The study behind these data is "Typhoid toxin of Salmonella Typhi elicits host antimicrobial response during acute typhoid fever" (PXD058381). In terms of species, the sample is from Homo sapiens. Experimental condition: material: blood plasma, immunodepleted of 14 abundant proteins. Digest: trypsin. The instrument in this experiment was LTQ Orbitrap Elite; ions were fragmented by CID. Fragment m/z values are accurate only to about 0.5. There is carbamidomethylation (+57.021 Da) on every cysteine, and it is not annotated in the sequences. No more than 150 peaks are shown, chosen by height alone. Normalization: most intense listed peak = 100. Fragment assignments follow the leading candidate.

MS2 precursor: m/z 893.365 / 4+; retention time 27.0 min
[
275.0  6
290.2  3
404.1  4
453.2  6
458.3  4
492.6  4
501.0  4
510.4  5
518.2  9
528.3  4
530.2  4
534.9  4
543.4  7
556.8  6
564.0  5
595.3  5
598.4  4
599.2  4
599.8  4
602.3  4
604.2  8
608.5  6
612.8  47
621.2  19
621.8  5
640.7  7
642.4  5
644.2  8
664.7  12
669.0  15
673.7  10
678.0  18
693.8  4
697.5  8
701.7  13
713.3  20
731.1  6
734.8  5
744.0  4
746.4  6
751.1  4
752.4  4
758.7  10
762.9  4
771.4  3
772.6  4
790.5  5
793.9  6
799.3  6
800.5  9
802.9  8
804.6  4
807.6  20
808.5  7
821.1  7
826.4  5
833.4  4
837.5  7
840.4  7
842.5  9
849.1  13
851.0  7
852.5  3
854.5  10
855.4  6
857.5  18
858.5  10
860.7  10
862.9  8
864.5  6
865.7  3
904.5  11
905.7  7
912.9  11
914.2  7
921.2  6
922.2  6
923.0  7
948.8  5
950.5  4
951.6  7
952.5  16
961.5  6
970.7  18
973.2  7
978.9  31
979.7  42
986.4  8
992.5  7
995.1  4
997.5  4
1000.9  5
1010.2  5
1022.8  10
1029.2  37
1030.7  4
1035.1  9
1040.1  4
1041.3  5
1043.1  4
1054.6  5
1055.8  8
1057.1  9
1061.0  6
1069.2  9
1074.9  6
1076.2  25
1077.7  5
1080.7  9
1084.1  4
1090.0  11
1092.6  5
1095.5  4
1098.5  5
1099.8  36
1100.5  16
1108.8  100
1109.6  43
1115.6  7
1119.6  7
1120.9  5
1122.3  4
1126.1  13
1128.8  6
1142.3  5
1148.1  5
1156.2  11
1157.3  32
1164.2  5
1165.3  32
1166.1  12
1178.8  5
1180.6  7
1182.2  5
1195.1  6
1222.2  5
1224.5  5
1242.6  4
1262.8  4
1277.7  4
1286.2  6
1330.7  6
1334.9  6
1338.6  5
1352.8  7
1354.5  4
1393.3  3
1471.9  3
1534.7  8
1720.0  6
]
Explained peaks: y5 543.4 | y14++ 800.5 | y17++ 979.7 | y18++ 1029.2 | y19++ 1108.8 | y20++ 1165.3 | y26+++ 1022.8 | y28+++ 1099.8 | b2 275.0 | b3 404.1 | b10++ 621.2 | b11 1354.5 | b11++ 678.0 | b13++ 807.6 | b16++ 986.4
Proposed sequence: NCETHKDDQLICVNEN(deam)GGCEQYCSDHTGTK
ID confidence: 75%
Other possibilities: NCETHKDDQLICVN(deam)ENGGCEQYCSDHTGTK, probability 5%
Neutral mass: 3569.431 Da